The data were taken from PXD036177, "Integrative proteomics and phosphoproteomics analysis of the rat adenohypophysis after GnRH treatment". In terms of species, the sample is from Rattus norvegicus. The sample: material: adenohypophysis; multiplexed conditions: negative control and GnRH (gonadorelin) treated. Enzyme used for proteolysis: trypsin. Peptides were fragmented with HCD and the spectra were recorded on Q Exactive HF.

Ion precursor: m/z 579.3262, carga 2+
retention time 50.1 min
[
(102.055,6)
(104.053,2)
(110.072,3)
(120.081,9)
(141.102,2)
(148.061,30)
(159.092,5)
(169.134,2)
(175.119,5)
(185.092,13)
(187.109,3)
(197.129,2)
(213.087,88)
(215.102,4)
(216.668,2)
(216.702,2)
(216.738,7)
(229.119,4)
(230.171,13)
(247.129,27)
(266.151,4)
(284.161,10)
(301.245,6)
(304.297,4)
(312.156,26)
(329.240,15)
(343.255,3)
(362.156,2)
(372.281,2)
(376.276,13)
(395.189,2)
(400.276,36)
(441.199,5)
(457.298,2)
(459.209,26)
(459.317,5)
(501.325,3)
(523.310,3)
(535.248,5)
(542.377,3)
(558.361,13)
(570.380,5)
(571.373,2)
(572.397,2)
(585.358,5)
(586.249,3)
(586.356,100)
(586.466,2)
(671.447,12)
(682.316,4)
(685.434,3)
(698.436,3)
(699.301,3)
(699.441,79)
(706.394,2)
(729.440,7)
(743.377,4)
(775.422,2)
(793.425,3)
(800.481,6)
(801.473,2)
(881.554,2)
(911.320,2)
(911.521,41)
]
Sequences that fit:
1. [TMT6plex]-VAWIPDVE (0.99)
Molecular formula: C52[13C]4H85N10[15N]O15
Calculated mass: 1156.6331 Da
Precursor error: +4.1 ppm
Intensity explained: 78%
Bonds covered: 7 of 7
Source protein: Secretogranin-2 (Scg2, P10362)
Position in protein: 483-490
Measured neutral mass: 1156.638 Da
Matched peaks:
102.055 imm(E)
148.061 y1
159.092 imm(W)
185.092 internal PD-CO
187.109 internal DV-CO
213.087 internal PD
215.102 internal DV
229.119 y2-H2O
230.171 intact tag
247.129 y2
301.245 a1
312.156 internal PDV
329.240 b1
362.156 y3
372.281 a2
400.276 b2
441.199 y4-H2O
459.209 y4
558.361 a3
586.356 b3
671.447 a4
699.441 b4
911.521 b6